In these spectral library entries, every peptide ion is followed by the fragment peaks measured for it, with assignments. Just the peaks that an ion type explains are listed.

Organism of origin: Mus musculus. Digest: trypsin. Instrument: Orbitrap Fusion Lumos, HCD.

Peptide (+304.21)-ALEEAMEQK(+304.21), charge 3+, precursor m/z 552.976
{101.071, 105} [Q immonium]
{102.055, 273} [E immonium]
{104.053, 269} [M immonium]
{226.164, 58} [y1++]
{233.095, 56} [internal ME-CO]
{241.082, 50} [internal EE-H2O]
{259.093, 51} [internal EE]
{261.091, 96} [internal ME]
{281.678, 118} [y2-NH3++]
{305.215, 282} [tag ion]
{348.256, 58} [a1+]
{376.252, 263} [b1+]
{451.321, 999} [y1+]
{489.336, 390} [b2+]
{561.370, 76} [y2-H2O+]
{562.352, 302} [y2-NH3+]
{579.380, 472} [y2+]
{618.379, 599} [b3+]
{690.412, 131} [y3-H2O+]
{708.423, 278} [y3+]
{719.428, 109} [a4+]
{747.422, 946} [b4+]
{790.466, 69} [a5+]
{818.459, 937} [b5+]
{839.464, 66} [y4+]
{949.496, 246} [b6+]
Confidence: very strong

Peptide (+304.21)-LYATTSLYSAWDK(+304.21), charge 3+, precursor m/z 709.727
{136.076, 455} [Y immonium]
{159.092, 283} [W immonium]
{305.215, 228} [tag ion]
{368.201, 85} [y3-NH3++]
{418.299, 278} [b1+]
{451.321, 999} [y1+]
{566.348, 799} [y2+]
{581.363, 298} [b2+]
{652.400, 507} [b3+]
{735.434, 78} [b4-H2O+]
{752.428, 572} [y3+]
{823.465, 185} [y4+]
{836.485, 118} [b5-H2O+]
{854.497, 131} [b5+]
{910.497, 203} [y5+]
{923.518, 582} [b6-H2O+]
{941.528, 318} [b6+]
{1036.603, 167} [b7-H2O+]
{1054.613, 122} [b7+]
{1073.562, 83} [y6+]
Confidence: very strong

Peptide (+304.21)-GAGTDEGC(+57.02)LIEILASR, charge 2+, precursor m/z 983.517
{175.119, 277} [y1+]
{243.134, 83} [internal IE]
{245.124, 66} [y2-NH3+]
{262.151, 102} [y2+]
{305.215, 127} [tag ion]
{316.162, 75} [y3-NH3+]
{333.188, 144} [y3+]
{356.218, 87} [internal LIE]
{362.236, 301} [b1+]
{405.279, 87} [a2+]
{433.273, 203} [b2+]
{446.272, 170} [y4+]
{490.295, 123} [b3+]
{559.357, 629} [y5+]
{591.341, 82} [b4+]
{688.400, 191} [y6+]
{706.368, 385} [b5+]
{801.482, 144} [y7+]
{835.413, 189} [b6+]
{892.436, 171} [b7+]
{914.567, 118} [y8+]
{974.513, 197} [precursor-H2O++]
{975.000, 63} [precursor-NH3++]
{1024.470, 59} [a8+]
{1052.464, 325} [b8+]
{1074.591, 65} [y9+]
{1131.620, 576} [y10+]
{1137.556, 62} [a9+]
{1165.549, 294} [b9+]
{1242.655, 110} [y11-H2O+]
{1260.662, 999} [y11+]
{1278.635, 144} [b10+]
{1375.686, 131} [y12+]
{1407.675, 172} [b11+]
{1476.726, 62} [y13+]
{1533.754, 175} [y14+]
{1604.797, 132} [y15+]
Confidence: very strong

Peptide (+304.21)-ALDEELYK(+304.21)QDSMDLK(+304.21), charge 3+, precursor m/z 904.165
{305.215, 376} [tag ion]
{376.252, 340} [b1+]
{451.320, 999} [y1+]
{564.404, 476} [y2+]
{604.364, 560} [b3+]
{862.445, 455} [b5+]
{897.502, 286} [y5+]
{907.499, 309} [b10++]
{975.531, 244} [b6+]
Confidence: very strong